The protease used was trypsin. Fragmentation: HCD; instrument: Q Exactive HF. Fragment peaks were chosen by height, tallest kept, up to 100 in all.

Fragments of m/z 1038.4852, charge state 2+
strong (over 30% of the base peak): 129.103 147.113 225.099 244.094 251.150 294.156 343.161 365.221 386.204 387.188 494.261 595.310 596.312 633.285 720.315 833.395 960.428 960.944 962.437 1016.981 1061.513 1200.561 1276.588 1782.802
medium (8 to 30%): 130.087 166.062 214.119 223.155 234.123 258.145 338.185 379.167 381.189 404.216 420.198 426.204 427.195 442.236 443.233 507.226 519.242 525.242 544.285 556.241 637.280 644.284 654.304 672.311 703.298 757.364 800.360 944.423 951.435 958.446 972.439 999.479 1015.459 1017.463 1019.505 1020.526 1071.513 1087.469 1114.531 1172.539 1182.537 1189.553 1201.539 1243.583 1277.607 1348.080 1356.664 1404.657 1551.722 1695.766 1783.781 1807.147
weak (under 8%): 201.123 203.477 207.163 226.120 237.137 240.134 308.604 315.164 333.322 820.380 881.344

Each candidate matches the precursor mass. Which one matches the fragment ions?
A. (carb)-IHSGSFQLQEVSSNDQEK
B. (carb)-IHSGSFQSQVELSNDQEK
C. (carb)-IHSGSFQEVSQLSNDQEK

(carb)-IHSGSFQSQVELSNDQEK, choice B. Tally of matched b and y ions: 17 for A, 24 for B and 19 for C.

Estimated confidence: highly likely
Assigned peaks:
- 129.103: a1
- 130.087: y1-NH3
- 147.113: y1
- 201.123: int(LS)
- 225.099: int(HS)
- 244.094: int(DQ)
- 258.145: y2-H2O
- 294.156: b2
- 315.164: int(SQV)
- 381.189: b3
- 386.204: y3-H2O
- 387.188: y3-NH3
- 404.216: y3
- 420.198: b4-H2O
- 507.226: b5-H2O
- 519.242: y4
- 525.242: b5
- 633.285: y5
- 654.304: b6-H2O
- 672.311: b6
- 703.298: y6-NH3
- 720.315: y6
- 800.360: b7
- 833.395: y7
- 944.423: y8-H2O
- 951.435: y17-H2O++
- 960.428: y17++
- 962.437: y8
- 1015.459: b9
- 1061.513: y9
- 1114.531: b10
- 1172.539: y10-NH3
- 1189.553: y10
- 1243.583: b11
- 1276.588: y11
- 1356.664: b12
- 1404.657: y12
- 1551.722: y13
- 1695.766: y15
- 1782.802: y16
- 1783.781: b16-NH3